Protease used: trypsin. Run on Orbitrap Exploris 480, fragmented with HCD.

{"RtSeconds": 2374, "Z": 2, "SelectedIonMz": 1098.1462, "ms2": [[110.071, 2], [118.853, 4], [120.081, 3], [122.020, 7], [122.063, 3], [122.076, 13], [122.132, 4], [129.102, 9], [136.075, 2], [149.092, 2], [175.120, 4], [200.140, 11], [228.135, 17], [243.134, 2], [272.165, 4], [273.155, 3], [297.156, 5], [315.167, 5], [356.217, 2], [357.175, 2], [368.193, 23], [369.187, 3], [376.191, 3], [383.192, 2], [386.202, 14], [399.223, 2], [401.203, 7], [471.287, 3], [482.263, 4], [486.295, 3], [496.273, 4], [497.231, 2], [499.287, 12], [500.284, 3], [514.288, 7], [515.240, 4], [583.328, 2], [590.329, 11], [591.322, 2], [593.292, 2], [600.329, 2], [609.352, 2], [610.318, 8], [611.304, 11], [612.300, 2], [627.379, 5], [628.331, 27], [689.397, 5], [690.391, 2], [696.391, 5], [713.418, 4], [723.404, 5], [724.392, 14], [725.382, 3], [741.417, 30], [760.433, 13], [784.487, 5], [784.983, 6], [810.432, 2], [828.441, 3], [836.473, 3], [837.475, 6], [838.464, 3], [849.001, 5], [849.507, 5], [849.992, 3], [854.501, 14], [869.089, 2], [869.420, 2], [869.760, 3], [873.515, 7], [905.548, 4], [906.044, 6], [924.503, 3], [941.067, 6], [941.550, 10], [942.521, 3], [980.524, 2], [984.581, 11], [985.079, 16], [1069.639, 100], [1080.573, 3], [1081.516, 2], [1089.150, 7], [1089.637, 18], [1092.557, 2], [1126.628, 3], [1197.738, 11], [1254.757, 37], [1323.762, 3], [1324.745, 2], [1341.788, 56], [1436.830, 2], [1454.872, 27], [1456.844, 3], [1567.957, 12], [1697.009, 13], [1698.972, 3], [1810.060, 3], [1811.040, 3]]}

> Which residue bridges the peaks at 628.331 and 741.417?
It works out to 113.086, which fits leucine or isoleucine (L/I) (residue mass 113.084).

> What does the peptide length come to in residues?
21 amino acid residues.

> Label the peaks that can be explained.
175.120 [y1], 200.140 [a2], 228.135 [b2], 243.134 [int IE], 273.155 [int SGK], 297.156 [b3-H2O], 315.167 [b3], 356.217 [int IEL], 368.193 [b4-H2O], 376.191 [y3], 386.202 [b4], 401.203 [int SAIE], 482.263 [b5-NH3], 499.287 [b5], 590.329 [y5], 610.318 [b6-H2O], 611.304 [b6-NH3], 628.331 [b6], 689.397 [y6], 713.418 [a7], 723.404 [b7-H2O], 724.392 [b7-NH3], 741.417 [b7], 760.433 [y7], 784.487 [y15++], 784.983 [y15++ iso1], 837.475 [b8-NH3], 849.001 [y16++], 849.507 [y16++ iso1], 854.501 [b8], 873.515 [y8], 905.548 [y17++], 906.044 [y17++ iso1], 924.503 [b9-NH3], 941.067 [y18++], 984.581 [y19++], 985.079 [y19++ iso1], 1069.639 [y10], 1089.150 [prec-H2O++], 1089.637 [prec-NH3++], 1197.738 [y11], 1254.757 [y12], 1341.788 [y13], 1454.872 [y14], 1567.957 [y15], 1697.009 [y16]

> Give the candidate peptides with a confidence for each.
NISAIELLSGKPVIAVTLNSR
Reliability: secure, 99%